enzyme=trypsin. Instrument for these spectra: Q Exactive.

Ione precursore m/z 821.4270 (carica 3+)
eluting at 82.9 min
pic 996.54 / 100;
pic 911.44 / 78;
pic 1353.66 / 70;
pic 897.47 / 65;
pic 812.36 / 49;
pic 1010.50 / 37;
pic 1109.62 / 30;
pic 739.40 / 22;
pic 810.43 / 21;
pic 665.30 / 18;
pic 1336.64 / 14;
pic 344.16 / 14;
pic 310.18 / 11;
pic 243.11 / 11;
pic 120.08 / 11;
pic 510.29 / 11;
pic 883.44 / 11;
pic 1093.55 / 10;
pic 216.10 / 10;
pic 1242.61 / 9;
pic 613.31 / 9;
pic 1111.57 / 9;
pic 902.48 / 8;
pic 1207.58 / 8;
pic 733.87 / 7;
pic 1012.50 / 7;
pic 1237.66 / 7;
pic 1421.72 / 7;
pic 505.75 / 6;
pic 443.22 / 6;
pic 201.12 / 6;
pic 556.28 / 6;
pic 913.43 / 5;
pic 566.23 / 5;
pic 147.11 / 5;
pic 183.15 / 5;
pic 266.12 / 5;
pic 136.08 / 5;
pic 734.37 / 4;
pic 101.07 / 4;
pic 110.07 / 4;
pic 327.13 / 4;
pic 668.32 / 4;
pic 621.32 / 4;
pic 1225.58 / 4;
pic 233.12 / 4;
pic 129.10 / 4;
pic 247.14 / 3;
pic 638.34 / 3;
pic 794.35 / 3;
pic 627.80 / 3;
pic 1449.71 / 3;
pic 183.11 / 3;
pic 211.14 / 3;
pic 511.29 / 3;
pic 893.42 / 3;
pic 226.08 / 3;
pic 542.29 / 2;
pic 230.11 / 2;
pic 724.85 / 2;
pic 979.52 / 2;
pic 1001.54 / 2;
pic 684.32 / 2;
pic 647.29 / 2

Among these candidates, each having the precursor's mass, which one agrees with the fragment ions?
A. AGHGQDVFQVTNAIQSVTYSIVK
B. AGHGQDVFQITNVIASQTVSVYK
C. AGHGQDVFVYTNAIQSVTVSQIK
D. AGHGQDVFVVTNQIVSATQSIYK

Selected: D, AGHGQDVFVVTNQIVSATQSIYK. Matched b and y ions: 6 for A, 6 for B, 6 for C and 23 for D.

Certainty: 99%
Annotation: 147.11 y1 | 310.18 y2 | 510.29 y4 | 638.34 y5 | 739.40 y6 | 810.43 y7 | 897.47 y8 | 996.54 y9 | 1109.62 y10 | 1237.66 y11 | 266.12 b3 | 566.23 b6 | 665.30 b7 | 812.36 b8 | 911.44 b9 | 1010.50 b10 | 505.75 b10²⁺ | 1111.57 b11 | 556.28 b11²⁺ | 1225.58 b12 | 613.31 b12²⁺ | 1353.66 b13 | 733.87 b14²⁺ | 129.10 y1-H2O | 621.32 y5-NH3 | 979.52 y9-NH3 | 647.29 b7-H2O | 794.35 b8-H2O | 893.42 b9-H2O | 1093.55 b11-H2O | 1207.58 b12-H2O | 1336.64 b13-NH3 | 668.32 b13-H2O²⁺ | 1449.71 b14-NH3 | 724.85 b14-H2O²⁺ | 101.07 a2 | 883.44 a9 | 183.11 VT-H2O internal | 201.12 VT internal | 216.10 TN internal | 230.11 TQ internal | 243.11 NQ internal | 247.14 VF internal | 344.16 TNQ internal | 443.22 VTNQ internal | 110.07 immonium H | 120.08 immonium F | 136.08 immonium Y